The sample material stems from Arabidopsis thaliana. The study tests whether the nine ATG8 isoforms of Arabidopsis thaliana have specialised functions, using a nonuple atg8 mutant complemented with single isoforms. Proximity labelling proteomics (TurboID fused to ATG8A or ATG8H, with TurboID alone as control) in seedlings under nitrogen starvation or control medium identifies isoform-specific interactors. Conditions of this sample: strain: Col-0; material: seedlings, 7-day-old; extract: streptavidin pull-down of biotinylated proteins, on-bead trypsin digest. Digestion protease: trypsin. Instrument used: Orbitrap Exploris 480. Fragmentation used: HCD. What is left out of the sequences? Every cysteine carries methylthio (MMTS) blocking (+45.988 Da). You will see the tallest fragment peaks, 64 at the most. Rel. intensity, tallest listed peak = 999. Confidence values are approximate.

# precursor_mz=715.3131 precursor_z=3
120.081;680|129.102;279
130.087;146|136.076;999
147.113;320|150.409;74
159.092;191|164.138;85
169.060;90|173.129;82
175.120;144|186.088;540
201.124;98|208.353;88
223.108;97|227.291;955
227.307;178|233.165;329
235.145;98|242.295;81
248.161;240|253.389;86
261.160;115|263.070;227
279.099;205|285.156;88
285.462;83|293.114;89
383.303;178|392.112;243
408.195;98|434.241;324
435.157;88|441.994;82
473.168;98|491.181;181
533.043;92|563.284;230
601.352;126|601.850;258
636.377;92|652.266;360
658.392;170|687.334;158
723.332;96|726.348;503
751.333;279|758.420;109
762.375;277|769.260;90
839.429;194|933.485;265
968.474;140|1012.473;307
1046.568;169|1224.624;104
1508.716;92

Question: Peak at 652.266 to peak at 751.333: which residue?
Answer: Gap: 99.067 | Match: valine (V) | Residue mass: 99.068

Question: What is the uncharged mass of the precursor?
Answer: Result 2142.917 Da; calc: (m/z − 1.00728) × 3.

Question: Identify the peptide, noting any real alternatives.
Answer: {"FIM[+15.9949]DEVYDM[+15.9949]ELYEWTK": 0.99}

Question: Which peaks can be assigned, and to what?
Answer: 120.081 -> imm F | 129.102 -> y(1)-H2O | 130.087 -> y(1)-NH3 | 136.076 -> imm Y | 147.113 -> y(1) | 159.092 -> imm W | 233.165 -> a(2) | 248.161 -> y(2) | 261.160 -> b(2) | 263.070 -> int M[+15.9949]D | 279.099 -> int YD | 293.114 -> int YE | 392.112 -> int M[+15.9949]DE | 408.195 -> b(3) | 434.241 -> y(3) | 491.181 -> int M[+15.9949]DEV | 563.284 -> y(4) | 652.266 -> b(5) | 687.334 -> b(6)-CH4SO | 726.348 -> y(5) | 751.333 -> b(6) | 839.429 -> y(6) | 968.474 -> y(7)

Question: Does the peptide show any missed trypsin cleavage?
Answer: No missed sites.